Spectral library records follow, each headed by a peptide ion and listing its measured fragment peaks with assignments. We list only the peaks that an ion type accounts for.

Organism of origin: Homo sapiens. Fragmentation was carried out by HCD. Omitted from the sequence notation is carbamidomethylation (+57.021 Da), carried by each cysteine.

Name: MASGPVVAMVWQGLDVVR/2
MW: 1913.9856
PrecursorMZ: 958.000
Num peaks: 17
175.120 9 y1
274.190 10 y2
373.257 14 y3
488.286 29 y4
624.317 38 b7-H2O
642.335 32 b7
658.394 61 y6
695.351 9 b8-H2O
713.374 11 b8
786.451 11 y7
925.462 11 b10-H2O
943.490 11 b10
972.532 100 y8
1071.602 57 y9
1202.633 42 y10
1273.680 72 y11
1372.746 15 y12
Reliability: high, 99%

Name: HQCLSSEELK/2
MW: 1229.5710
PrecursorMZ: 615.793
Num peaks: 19
102.055 13 E immonium
110.072 100 H immonium
129.102 48 y1-H2O
130.086 30 y1-NH3
147.113 61 y1
173.128 12 int. LS-CO
201.123 12 int. LS
249.098 23 b2-NH3
260.197 35 y2
266.125 47 b2
371.229 51 y3-H2O
692.346 15 y6
805.432 13 y7
842.346 14 b7
965.461 40 y8
971.389 35 b8
1076.497 11 y9-NH3
1084.470 9 b9
1093.520 19 y9
Reliability: high, 99%

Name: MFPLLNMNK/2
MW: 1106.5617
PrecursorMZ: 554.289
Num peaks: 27
104.053 22 M immonium
120.081 21 F immonium
129.102 12 y1-H2O
130.086 3 y1-NH3
147.113 7 y1
183.149 32 int. PL-CO
211.144 20 int. PL
228.134 4 int. LN
244.129 4 y2-NH3
246.091 2 int. NM
251.121 100 a2
261.156 9 y2
279.116 17 b2
324.228 5 int. PLL
341.219 3 int. LLN
392.196 7 y3
415.234 74 y7^2
438.272 11 int. PLLN
488.769 5 y8^2
506.239 17 y4
569.312 6 int. PLLNM
602.301 3 y5-NH3
619.324 38 y5
732.407 22 y6
812.438 7 y7-NH3
829.461 74 y7
976.533 4 y8
Reliability: high, 99%